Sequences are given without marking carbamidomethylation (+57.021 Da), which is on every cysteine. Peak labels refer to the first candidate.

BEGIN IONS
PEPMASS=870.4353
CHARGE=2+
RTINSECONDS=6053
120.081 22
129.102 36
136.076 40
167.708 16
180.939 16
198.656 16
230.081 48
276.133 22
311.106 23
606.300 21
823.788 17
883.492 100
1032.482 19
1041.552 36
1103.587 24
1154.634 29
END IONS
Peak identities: y8 at 883.49, y10 at 1041.55, y11 at 1154.63, b2 at 311.11, y1-H2O at 129.10, int. FQ at 276.13, immonium F at 120.08, immonium Y at 136.08
Putative peptide: YM[Oxidation]FQLGTPPSINEVK (90%)
Mods: oxidation on M2; Calculated mass: 1738.8600 Da; Error: -2.3 ppm; Intensity explained: 63%; Bonds covered: 4 of 14; Order not shown by the fragments: Y1-M2, F3-Q4, G6-T7, P8-K15

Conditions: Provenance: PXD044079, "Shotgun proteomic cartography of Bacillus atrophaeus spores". Species: Bacillus atrophaeus ATCC 9372. Sample details: strain: ATCC 9372; material: spores; extract: SDS-PAGE single band, trypsin digest. Digestion was done with trypsin. Data were collected on Q Exactive HF.